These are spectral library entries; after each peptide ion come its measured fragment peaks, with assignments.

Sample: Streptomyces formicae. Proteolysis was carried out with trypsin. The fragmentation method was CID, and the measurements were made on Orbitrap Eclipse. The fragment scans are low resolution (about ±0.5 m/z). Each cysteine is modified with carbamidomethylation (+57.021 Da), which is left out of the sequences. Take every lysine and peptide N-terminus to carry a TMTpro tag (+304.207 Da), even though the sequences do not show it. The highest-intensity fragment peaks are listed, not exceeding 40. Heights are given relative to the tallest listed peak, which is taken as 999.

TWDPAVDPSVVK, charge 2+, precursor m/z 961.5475
707.38 / 999 b(3)
1216.69 / 919
833.55 / 893 y(5)
1090.52 / 887
834.54 / 831
1089.52 / 641 b(7)
708.35 / 609
1215.70 / 471 y(9)
451.30 / 179 y(1)
909.53 / 174
1472.75 / 172
948.57 / 138 y(6)
949.54 / 124
1217.66 / 121
1091.52 / 103
550.42 / 101 y(2)
974.49 / 96 b(6)
1517.72 / 85
1373.68 / 84
975.51 / 84
1765.91 / 84
1767.91 / 78
1762.86 / 78
1331.67 / 77
835.47 / 77
1766.91 / 74
1764.82 / 70
1768.84 / 66
592.37 / 65 b(2)
876.42 / 62
875.32 / 60 b(5)
944.10 / 55
1355.68 / 52 b(10)-NH3
1763.87 / 42
1471.71 / 41 b(11)
845.62 / 40
649.44 / 39 y(3)
452.25 / 36 y(1) isotope
1047.53 / 36 y(7)
406.13 / 36 b(1)
How sure: almost certain, 99%

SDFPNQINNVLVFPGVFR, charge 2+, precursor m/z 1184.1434
1861.94 / 999
1714.89 / 976
1646.83 / 843
722.41 / 765 y(6)
507.24 / 516 b(2)
723.39 / 500
1645.84 / 463 b(12)
1793.88 / 461
575.33 / 456 y(5)
934.52 / 341 y(8)
1262.70 / 335
1547.81 / 321 b(11) isotope
1434.68 / 301
1546.83 / 287 b(11)
654.33 / 257 b(3)
1792.97 / 238 b(13)
1713.89 / 238 y(15)
1433.66 / 227 b(10)
1862.91 / 225
1106.56 / 220 b(7)
1715.84 / 220
576.31 / 210 y(5) isotope
993.46 / 206 b(6)
1107.53 / 206
1261.66 / 171 y(11)
821.45 / 160 y(7)
822.57 / 155
935.45 / 147 y(8) isotope
1977.03 / 141
1860.98 / 140 y(16)
935.80 / 130
994.48 / 125 b(6) isotope
1167.00 / 116
1647.84 / 116
1375.82 / 111
1033.61 / 111 y(9)
1334.63 / 108 b(9)
1844.95 / 107
1628.79 / 106 b(12)-NH3
1617.89 / 103 a(12)
How sure: almost certain, 99%

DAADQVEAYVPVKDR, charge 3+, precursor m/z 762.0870
548.37 / 999
1362.71 / 959
975.49 / 945
1032.63 / 567
491.30 / 536 b(2)
813.44 / 517
919.54 / 488
1363.76 / 432
604.39 / 336
752.93 / 335
676.45 / 315
1368.78 / 312
813.89 / 311
847.46 / 277
976.53 / 266
1367.75 / 252
918.52 / 250 y(5)
729.90 / 233
1366.71 / 224 b(10)
1033.64 / 221
904.45 / 202 b(6)
1064.00 / 202
1065.49 / 182
677.40 / 179
549.36 / 177
1065.05 / 171
1365.71 / 165
661.33 / 159
862.42 / 133 y(12)++
920.49 / 130
923.38 / 119
1064.55 / 115
1055.64 / 112 b(14)++
463.26 / 112 a(2)
451.33 / 111
744.38 / 103
805.44 / 100 b(5)
631.29 / 97
718.49 / 94
1290.66 / 92
How sure: almost certain, 99%

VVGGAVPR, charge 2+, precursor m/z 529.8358
903.54 / 999
902.51 / 797
787.51 / 410 b(6)
655.37 / 292 y(7)
404.28 / 221 b(1)
503.46 / 141 b(2)
255.07 / 125 y(2)-NH3
829.49 / 121
556.29 / 116 y(6)
904.52 / 115
520.74 / 104 prec-H2O++
688.43 / 92 b(5)
272.13 / 91 y(2)
523.62 / 68
473.33 / 63
898.52 / 60
365.71 / 59
931.42 / 59
643.35 / 58
901.49 / 57
472.78 / 54
642.32 / 50
930.55 / 50
463.74 / 45
464.27 / 45
463.21 / 43
422.71 / 43
230.11 / 42
376.25 / 41 a(1)
508.75 / 37
595.33 / 31
897.49 / 31
451.28 / 30
422.21 / 30
754.47 / 30
656.28 / 29 y(7) isotope
495.13 / 26
617.42 / 25 b(4)
421.66 / 24
365.11 / 23
How sure: almost certain, 99%

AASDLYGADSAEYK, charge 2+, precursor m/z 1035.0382
1168.55 / 999 b(9)
1420.70 / 981 y(10)
901.44 / 958 y(5)
649.36 / 829 b(4)
1144.55 / 809 y(8)
1908.90 / 729
925.48 / 641 b(6)
1455.70 / 497 b(12)
1907.86 / 476
1307.62 / 464 y(9)
762.43 / 430 b(5)
1618.70 / 400 b(13)
1016.51 / 354 y(6)
614.42 / 330 y(2)
1911.83 / 314
1693.75 / 288 y(13)
1910.89 / 259
1053.59 / 252 b(8)
1622.78 / 247 y(12)
1913.89 / 241
451.30 / 239 y(1)
743.39 / 233 y(3)
1909.85 / 206
982.50 / 187 b(7)
1326.60 / 184 b(11)
1912.85 / 177
1308.64 / 155
1087.49 / 149 y(7)
1421.72 / 147 y(10) isotope
376.21 / 145 b(1)
1169.53 / 139 b(9) isotope
814.45 / 130 y(4)
1836.87 / 121
1535.76 / 118 y(11)
1255.61 / 113 b(10)
447.32 / 103 b(2)
926.35 / 102 b(6) isotope
1764.82 / 100
1914.82 / 93
1145.53 / 86 y(8) isotope
How sure: almost certain, 99%